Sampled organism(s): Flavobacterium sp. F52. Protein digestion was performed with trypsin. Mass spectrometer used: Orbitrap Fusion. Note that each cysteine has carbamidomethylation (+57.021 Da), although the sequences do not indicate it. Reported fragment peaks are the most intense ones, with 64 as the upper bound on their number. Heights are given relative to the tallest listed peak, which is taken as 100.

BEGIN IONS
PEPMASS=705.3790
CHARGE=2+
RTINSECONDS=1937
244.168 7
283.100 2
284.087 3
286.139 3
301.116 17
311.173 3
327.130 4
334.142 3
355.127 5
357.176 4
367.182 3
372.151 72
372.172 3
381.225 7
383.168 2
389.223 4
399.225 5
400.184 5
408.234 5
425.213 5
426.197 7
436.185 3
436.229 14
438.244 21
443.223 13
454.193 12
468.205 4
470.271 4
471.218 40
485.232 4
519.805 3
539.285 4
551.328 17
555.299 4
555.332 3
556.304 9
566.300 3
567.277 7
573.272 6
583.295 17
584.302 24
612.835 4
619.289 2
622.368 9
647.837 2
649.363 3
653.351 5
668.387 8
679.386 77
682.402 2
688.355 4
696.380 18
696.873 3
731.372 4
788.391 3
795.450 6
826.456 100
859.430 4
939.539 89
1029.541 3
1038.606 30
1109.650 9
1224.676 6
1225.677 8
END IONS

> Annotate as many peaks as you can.
m/z 244.168: y2
m/z 381.225: y3
m/z 438.244: y4
m/z 551.328: y5
m/z 622.368: y6
m/z 679.386: y7
m/z 826.456: y8
m/z 939.539: y9
m/z 470.271: y9²⁺
m/z 1038.606: y10
m/z 519.805: y10²⁺
m/z 1109.650: y11
m/z 555.332: y11²⁺
m/z 1224.676: y12
m/z 612.835: y12²⁺
m/z 301.116: b3
m/z 372.151: b4
m/z 471.218: b5
m/z 584.302: b6
m/z 731.372: b7
m/z 788.391: b8
m/z 859.430: b9
m/z 1029.541: b11
m/z 283.100: b3-H2O
m/z 284.087: b3-NH3
m/z 355.127: b4-NH3
m/z 454.193: b5-NH3
m/z 566.300: b6-H2O
m/z 567.277: b6-NH3
m/z 443.223: a5
m/z 556.304: a6
m/z 696.380: parent-H2O²⁺
m/z 696.873: parent-NH3²⁺
m/z 286.139: int. DAV
m/z 357.176: int. ADAV
m/z 399.225: int. DAVL
m/z 1225.677: y12 M+1

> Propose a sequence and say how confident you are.
NADAVLFGAIGHPK (99%)

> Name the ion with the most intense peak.
The peak at m/z 826.456 is y8: the last 8 residues (FGAIGHPK), charge 1+.

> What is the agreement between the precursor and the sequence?
The deviation from the calculated m/z of 705.3804 is -2.0 ppm.